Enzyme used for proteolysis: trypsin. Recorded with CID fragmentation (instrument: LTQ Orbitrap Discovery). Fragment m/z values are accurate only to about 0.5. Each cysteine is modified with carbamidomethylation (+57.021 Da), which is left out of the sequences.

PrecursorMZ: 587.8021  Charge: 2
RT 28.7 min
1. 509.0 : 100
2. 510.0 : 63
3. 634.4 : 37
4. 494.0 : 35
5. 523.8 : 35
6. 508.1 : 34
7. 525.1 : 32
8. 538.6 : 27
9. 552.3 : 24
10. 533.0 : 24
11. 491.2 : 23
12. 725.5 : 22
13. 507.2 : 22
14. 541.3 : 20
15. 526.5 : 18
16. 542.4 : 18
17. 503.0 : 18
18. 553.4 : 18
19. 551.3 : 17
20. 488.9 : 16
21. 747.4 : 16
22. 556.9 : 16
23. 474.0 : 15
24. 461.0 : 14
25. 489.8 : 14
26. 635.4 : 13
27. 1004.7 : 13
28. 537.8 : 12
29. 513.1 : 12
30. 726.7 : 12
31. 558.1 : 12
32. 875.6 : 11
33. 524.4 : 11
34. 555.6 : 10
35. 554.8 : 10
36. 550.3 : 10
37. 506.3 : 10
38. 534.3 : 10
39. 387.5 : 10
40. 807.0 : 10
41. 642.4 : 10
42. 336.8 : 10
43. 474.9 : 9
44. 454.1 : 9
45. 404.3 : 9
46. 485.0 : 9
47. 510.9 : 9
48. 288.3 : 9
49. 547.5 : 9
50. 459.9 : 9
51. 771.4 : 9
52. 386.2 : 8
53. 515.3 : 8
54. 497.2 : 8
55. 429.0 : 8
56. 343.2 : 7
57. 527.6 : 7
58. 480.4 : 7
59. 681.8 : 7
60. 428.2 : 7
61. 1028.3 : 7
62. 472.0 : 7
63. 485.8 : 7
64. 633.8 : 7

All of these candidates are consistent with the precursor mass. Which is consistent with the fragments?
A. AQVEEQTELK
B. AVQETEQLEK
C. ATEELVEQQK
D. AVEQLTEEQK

D, that is, AVEQLTEEQK. b and y ions matched in the spectrum: 6 for A, 6 for B, 2 for C and 13 for D.

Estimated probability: 99%
Peak identities:
634.4,y(5)
552.3,y(9)^2
541.3,b(5)
503.0,y(8)^2
747.4,y(6)
635.4,y(5) iso1
1004.7,y(8)
875.6,y(7)
642.4,b(6)
404.3,y(3)
771.4,b(7)
386.2,y(3)-18
515.3,y(4)-18
428.2,b(4)
1028.3,b(9)